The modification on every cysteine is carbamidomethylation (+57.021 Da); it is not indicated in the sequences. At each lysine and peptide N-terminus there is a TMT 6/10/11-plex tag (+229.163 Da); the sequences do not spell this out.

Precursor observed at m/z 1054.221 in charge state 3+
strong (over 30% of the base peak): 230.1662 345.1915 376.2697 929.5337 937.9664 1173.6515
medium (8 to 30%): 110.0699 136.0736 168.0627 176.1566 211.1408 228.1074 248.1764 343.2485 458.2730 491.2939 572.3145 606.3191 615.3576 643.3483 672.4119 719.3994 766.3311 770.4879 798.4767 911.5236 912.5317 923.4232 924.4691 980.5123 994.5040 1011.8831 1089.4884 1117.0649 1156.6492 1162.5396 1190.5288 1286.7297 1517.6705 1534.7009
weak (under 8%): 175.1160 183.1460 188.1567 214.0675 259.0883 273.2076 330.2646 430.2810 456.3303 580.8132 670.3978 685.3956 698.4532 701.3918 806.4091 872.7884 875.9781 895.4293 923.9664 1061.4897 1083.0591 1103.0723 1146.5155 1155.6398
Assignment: DINAYN[Ammonia-loss]GETPTEKLPFPIIDDK
Confidence: 70%
Competing matches: something unlisted (confidence 30%)
Neutral mass: 3159.641 Da
Marked peaks: 136.07 [imm Y], 183.15 [internal LP-CO], 211.14 [internal LP], 230.17 [cleaved tag], 345.19 [b1+], 376.27 [y1+], 430.28 [a2+], 458.27 [b2+], 491.29 [y2+], 572.31 [b3+], 606.32 [y3+], 615.36 [a4+], 643.35 [b4+], 685.40 [internal PTEK], 701.39 [y4-H2O+], 719.40 [y4+], 798.48 [internal PTEKL], 806.41 [b5+], 911.52 [y6-H2O+], 912.53 [y6-H2O+ iso1], 929.53 [y6+], 937.97 [b13++], 994.50 [b14++], 1061.49 [a8+], 1089.49 [b8+], 1155.64 [y8-H2O+], 1156.65 [y8-H2O+ iso1], 1162.54 [a9+], 1173.65 [y8+], 1190.53 [b9+], 1286.73 [y9+], 1517.67 [b12+]

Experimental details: Sample: Mus musculus. Sample conditions: run type: fraction series; material: striatum; mixed conditions: vehicle + L-dopa and sitagliptin + L-dopa; fraction: fraction 01. Protein digestion was performed with trypsin. For these measurements the instrument was Orbitrap Exploris 240 and fragmentation was done by HCD.